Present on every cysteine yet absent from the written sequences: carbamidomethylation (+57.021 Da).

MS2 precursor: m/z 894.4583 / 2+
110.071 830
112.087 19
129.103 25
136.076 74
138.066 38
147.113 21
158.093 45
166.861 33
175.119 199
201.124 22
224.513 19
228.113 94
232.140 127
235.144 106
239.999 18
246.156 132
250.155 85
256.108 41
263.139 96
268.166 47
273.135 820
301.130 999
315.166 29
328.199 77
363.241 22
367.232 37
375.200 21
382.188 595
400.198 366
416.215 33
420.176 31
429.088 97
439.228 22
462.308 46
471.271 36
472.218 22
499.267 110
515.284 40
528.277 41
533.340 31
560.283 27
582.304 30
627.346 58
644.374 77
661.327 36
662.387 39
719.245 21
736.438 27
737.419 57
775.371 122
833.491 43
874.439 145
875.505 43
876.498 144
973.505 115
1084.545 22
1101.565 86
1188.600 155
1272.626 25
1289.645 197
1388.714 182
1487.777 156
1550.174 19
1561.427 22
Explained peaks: y1 = 175.119, y2 = 246.156, y3 = 375.200, y5 = 560.283, y6 = 661.327, y7 = 775.371, y8 = 874.439, y9 = 973.505, y10 = 1101.565, y11 = 1188.600, y12 = 1289.645, y13 = 1388.714, y14 = 1487.777, b2 = 301.130, b3 = 400.198, b4 = 499.267, y1-NH3 = 158.093, y4-NH3 = 472.218, y10-NH3 = 1084.545, y12-NH3 = 1272.626, b3-H2O = 382.188, b5-H2O = 582.304, a2 = 273.135, a4 = 471.271, VT internal = 201.124, YV-CO internal = 235.144, YV internal = 263.139, SQV internal = 315.166, VTSQ internal = 416.215, imm H = 110.071, imm R-NH3 = 112.087, imm Y = 136.076
ID: HYVVTSQVVNTANEAR 99%
Mods: none; Elemental formula: C76H122N24O26; Theoretical neutral mass: 1786.8962 Da; Precursor error: +3.3 ppm; Explained intensity: 79%; Protein: Inter-alpha-trypsin inhibitor heavy chain H1 (ITIH1, P19827); Protein's organism: Homo sapiens; Neutral mass: 1786.902 Da; Residues the ladder does not order: H1-Y2, A12-N13

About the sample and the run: In terms of species, the sample is from Homo sapiens. Experimental condition: clinical group: histologically normal; time: adult; material: monocytes; extract: SDS-PAGE gel protein fractionation; method: gel fractionation, LTQ Orbitrap Velos; fraction: 22. Method used for fragmentation: HCD.